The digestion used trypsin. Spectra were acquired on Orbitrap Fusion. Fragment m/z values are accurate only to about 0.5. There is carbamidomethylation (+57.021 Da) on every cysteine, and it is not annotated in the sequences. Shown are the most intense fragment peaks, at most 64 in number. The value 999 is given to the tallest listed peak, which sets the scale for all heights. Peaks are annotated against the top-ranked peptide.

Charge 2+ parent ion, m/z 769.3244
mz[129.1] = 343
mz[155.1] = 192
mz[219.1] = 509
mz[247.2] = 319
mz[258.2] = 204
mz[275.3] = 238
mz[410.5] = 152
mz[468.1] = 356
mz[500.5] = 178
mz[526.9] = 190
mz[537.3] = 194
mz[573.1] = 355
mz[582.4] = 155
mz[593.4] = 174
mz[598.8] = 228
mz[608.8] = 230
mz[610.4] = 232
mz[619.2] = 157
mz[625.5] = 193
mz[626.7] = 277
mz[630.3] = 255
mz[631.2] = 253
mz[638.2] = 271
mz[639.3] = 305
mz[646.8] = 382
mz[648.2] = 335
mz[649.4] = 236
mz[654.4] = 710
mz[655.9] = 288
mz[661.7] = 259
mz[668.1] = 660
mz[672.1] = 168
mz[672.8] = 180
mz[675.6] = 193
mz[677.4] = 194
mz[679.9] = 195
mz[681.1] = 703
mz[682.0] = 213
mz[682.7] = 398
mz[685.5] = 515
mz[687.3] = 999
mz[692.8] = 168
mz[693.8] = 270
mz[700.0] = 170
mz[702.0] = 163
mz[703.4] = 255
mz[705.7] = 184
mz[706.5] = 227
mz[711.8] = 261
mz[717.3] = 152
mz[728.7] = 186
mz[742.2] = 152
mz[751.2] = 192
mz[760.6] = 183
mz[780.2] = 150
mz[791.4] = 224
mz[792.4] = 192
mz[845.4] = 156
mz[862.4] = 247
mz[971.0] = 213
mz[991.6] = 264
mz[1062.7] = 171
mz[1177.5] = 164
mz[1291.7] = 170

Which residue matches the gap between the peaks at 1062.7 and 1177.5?
A residue mass of 115.0, that of aspartate (D), matches the observed gap of 114.8.

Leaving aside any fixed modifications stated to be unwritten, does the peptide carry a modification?
Yes. To report: oxidation on M1.

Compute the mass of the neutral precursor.
1536.634 Da; that is (m/z − 1.00728) times 2.

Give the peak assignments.
275.3 -> y2 +QK, 677.4 -> y6, 791.4 -> y7 +N, 862.4 -> y8 +A, 991.6 -> y9 +E, 1062.7 -> y10 +A, 1177.5 -> y11 +D, 1291.7 -> y12 +N, 247.2 -> b2 +M(ox)V, 129.1 -> y1-H2O, 258.2 -> y2-NH3, 845.4 -> y8-NH3, 219.1 -> a2, 760.6 -> precursor-H2O²⁺

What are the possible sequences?
M(ox)VNDAEANSEADQK, probability 0.99

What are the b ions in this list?
b2.

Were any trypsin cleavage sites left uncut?
There are none.

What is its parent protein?
Chaperone protein DnaK (dnaK, O32464), residues 515 to 528.